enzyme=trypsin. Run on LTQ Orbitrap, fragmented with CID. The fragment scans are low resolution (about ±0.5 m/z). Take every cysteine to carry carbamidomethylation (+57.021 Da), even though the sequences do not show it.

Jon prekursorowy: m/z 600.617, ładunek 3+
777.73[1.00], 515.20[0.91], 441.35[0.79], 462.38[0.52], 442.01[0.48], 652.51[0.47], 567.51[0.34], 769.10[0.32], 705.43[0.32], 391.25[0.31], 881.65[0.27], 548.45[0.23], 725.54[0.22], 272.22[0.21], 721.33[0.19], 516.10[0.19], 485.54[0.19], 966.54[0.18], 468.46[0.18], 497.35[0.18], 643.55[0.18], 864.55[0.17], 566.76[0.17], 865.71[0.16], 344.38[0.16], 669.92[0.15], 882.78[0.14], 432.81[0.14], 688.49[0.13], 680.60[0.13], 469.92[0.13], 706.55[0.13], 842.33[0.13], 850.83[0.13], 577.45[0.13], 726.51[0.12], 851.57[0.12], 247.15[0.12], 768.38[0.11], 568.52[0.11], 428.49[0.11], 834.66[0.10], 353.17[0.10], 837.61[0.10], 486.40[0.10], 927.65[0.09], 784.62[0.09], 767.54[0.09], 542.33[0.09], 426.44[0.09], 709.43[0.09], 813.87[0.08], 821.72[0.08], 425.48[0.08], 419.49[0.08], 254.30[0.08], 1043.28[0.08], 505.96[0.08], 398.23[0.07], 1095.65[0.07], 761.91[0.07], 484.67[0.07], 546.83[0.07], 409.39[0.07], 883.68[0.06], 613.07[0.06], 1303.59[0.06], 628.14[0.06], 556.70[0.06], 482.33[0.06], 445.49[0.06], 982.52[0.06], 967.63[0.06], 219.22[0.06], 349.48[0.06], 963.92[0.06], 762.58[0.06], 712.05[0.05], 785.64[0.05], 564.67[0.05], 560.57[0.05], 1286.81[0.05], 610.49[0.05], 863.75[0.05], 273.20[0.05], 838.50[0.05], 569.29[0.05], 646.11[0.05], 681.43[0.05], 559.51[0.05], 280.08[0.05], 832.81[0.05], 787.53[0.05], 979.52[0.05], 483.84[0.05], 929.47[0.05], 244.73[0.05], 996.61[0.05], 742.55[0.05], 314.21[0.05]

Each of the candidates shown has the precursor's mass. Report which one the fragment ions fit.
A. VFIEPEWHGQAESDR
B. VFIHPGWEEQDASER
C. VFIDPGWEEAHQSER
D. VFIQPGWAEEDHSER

Best fit: B
Matched b and y ion counts: 11 for A, 20 for B, 6 for C and 7 for D.

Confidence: confident
Assignments:
a2	219.22
b2	247.15
y6^2	353.17
y3	391.25
b7^2	419.49
y4	462.38
y8^2	482.33
b8^2	483.84
b4	497.35
b9^2	548.45
y5	577.45
y11^2	652.51
b11^2	669.92
y6 or b12^2	705.43
y13-H2O^2	768.38
y13^2	777.73
b7	837.61
b7 iso1	838.50
y14^2	850.83
b8	966.54
b8 iso1	967.63
b9	1095.65
y11	1303.59